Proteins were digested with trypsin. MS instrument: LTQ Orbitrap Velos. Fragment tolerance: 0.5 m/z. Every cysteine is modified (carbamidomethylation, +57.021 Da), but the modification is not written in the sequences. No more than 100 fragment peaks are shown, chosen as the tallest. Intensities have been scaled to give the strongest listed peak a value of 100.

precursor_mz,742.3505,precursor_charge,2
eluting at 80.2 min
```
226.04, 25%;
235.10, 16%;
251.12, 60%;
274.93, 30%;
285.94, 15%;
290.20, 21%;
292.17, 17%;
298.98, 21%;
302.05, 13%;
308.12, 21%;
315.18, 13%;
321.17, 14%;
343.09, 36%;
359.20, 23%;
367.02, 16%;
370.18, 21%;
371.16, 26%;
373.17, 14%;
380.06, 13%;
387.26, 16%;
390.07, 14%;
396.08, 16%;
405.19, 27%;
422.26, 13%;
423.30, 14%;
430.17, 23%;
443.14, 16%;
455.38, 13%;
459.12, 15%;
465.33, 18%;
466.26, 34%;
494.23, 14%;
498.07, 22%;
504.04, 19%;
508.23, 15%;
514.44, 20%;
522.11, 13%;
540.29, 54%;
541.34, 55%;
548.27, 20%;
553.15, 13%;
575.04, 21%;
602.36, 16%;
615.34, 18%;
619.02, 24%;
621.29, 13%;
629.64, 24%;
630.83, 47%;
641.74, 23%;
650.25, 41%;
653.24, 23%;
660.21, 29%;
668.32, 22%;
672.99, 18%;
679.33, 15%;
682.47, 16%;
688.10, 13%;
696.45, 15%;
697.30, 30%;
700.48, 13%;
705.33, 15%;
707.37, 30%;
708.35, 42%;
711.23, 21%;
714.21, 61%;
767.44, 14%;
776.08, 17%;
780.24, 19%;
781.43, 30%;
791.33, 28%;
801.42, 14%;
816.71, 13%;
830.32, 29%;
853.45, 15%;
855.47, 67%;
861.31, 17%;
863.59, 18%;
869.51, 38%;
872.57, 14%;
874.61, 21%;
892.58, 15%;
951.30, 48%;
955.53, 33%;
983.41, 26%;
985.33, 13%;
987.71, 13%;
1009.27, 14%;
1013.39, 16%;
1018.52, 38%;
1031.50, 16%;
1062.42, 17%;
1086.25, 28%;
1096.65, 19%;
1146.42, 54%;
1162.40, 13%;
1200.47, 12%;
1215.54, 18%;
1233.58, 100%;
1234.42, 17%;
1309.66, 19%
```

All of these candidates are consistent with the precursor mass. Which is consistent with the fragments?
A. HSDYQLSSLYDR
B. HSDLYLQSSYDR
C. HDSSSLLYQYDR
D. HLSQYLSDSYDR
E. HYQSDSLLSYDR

D.

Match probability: 99%
What each peak is: 290.20: y(2), 540.29: y(4), 855.47: y(7), 1018.52: y(8), 1146.42: y(9), 1233.58: y(10), 251.12: b(2), 466.26: b(4), 1031.50: b(9), 1309.66: b(11), 1215.54: y(10)-18, 1234.42: y(10)+i